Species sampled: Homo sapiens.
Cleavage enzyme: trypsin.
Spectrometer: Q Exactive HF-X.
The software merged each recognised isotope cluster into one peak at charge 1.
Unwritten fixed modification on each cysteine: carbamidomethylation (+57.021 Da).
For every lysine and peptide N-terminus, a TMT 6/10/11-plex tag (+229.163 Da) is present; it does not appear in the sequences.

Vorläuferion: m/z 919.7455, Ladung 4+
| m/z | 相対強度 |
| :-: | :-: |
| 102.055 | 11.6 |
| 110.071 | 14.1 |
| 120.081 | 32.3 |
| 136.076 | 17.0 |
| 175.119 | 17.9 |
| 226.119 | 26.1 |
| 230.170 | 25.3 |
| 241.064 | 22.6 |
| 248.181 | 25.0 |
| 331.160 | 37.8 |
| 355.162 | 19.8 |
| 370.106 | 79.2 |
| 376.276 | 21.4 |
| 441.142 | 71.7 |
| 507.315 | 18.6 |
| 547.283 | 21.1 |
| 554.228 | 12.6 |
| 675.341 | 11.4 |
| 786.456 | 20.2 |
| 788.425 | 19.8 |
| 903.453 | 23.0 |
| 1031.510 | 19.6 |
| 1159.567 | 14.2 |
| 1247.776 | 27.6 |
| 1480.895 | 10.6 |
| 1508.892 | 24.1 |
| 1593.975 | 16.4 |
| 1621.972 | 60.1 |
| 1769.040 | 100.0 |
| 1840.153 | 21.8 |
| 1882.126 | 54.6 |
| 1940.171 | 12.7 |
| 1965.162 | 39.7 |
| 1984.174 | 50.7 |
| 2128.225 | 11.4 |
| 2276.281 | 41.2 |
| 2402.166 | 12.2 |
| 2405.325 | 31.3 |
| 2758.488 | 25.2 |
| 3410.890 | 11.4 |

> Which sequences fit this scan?
MKGKDNFLFITYEELQQDLQGSVER
Confidence in the match: very strong, 99%
Other candidates: none close

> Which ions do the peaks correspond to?
Imm-E 102.055, Imm-F 120.081, Imm-Y 136.076, y1 175.119, cleaved tag 230.170, y5 547.283, y6 675.341, y7 788.425, y8 903.453, y9 1031.510, y10 1159.567, b5 1247.776, a7 1480.895, b7 1508.892, a8 1593.975, b8 1621.972, b9 1769.040, b10 1882.126, b11-H2O 1965.162, b12-H2O 2128.225